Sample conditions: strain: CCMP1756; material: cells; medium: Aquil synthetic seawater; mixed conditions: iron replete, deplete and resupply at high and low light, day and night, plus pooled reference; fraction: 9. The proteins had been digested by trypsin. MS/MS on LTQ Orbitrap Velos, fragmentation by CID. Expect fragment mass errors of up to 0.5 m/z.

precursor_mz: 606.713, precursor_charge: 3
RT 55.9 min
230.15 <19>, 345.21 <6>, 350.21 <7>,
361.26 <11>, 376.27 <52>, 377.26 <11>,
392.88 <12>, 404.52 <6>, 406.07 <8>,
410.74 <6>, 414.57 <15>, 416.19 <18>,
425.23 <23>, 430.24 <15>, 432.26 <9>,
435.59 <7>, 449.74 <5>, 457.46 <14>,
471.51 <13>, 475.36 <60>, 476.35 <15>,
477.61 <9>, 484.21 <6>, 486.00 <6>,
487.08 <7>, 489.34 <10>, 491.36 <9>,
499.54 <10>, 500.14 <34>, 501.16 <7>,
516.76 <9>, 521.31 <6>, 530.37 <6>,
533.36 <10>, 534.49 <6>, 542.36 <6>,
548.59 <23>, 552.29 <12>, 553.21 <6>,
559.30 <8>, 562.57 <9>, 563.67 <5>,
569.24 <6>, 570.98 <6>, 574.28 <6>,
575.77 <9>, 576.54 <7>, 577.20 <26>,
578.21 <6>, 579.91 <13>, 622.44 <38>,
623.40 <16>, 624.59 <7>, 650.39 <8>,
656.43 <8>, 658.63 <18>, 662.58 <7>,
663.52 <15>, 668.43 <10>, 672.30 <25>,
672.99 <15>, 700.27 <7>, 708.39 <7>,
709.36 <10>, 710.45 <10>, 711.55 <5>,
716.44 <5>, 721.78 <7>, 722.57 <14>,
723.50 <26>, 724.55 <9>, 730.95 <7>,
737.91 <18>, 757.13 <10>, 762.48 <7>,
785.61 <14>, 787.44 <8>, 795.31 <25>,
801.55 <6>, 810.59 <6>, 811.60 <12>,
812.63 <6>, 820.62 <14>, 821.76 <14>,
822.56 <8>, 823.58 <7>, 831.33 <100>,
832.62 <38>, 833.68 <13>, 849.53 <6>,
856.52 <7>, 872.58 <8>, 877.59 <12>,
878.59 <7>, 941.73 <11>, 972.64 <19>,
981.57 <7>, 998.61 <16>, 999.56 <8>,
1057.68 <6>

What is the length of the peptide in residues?
It has 12 residues.

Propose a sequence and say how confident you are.
1. [+229.1629]-DRLLTLGPTFVK[+229.1629] (confidence 0.99)

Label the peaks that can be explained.
376.27 -> y1 +K[+229.1629] | 475.36 -> y2 +V | 622.44 -> y3 +F | 723.50 -> y4 +T | 820.62 -> y5 +P | 410.74 -> y5++ | 877.59 -> y6 +G | 345.21 -> b1 +[+229.1629]-D | 471.51 -> b6++ | 998.61 -> b7 +G | 500.14 -> b7++ | 548.59 -> b8++ +P | 710.45 -> b4-NH3 | 810.59 -> b5-H2O | 981.57 -> b7-NH3 | 663.52 -> b10-H2O++ | 377.26 -> y1 isotope | 476.35 -> y2 isotope | 623.40 -> y3 isotope | 711.55 -> b4-NH3 isotope | 724.55 -> y4 isotope | 878.59 -> y6 isotope | 999.56 -> b7 isotope